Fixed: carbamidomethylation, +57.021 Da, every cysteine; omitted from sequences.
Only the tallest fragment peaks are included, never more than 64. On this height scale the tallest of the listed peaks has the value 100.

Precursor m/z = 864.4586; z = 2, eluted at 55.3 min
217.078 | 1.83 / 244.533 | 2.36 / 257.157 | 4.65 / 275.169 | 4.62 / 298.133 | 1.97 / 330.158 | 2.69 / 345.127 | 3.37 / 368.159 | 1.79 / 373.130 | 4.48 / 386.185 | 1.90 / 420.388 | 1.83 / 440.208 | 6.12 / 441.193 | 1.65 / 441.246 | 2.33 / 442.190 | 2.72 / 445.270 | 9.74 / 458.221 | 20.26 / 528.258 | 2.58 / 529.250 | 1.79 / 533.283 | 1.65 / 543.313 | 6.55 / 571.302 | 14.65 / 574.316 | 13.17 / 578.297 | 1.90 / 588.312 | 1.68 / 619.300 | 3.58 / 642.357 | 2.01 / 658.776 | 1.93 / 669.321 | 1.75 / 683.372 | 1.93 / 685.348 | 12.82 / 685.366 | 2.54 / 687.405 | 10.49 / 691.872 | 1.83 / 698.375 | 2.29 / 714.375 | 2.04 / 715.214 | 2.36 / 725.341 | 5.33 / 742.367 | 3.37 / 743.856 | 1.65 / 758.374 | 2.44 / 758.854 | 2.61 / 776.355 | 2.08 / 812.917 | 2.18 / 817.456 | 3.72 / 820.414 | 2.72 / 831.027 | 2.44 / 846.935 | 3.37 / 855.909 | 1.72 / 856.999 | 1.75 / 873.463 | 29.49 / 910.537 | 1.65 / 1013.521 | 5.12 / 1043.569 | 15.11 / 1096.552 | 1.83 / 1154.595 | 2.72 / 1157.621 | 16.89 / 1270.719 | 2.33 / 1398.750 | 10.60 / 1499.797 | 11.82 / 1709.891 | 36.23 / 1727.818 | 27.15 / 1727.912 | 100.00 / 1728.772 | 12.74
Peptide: IDTQINGLGEIEGIQK
Est. probability: 99%
Modifications: none; Elemental formula: C74H126N20O27; Monoisotopic mass: 1726.9101 Da; Precursor mass error: -4.3 ppm; Matched intensity: 60%; Bonds covered: 11 of 15; Precursor neutral mass: 1726.903 Da
Fragment ions: 275.169 y2 +QK, 445.270 y4 +GI, 574.316 y5 +E, 687.405 y6 +I, 873.463 y8 +GE, 1043.569 y10 +GL, 1398.750 y13 +QIN, 1499.797 y14 +T, 458.221 b4, 571.302 b5 +I, 685.348 b6 +N, 742.367 b7 +G, 1154.595 b11, 257.157 y2-H2O, 440.208 b4-H2O, 441.193 b4-NH3, 725.341 b7-NH3, 543.313 a5, 714.375 a7, 1727.912 p

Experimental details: The proteins underwent trypsin digestion.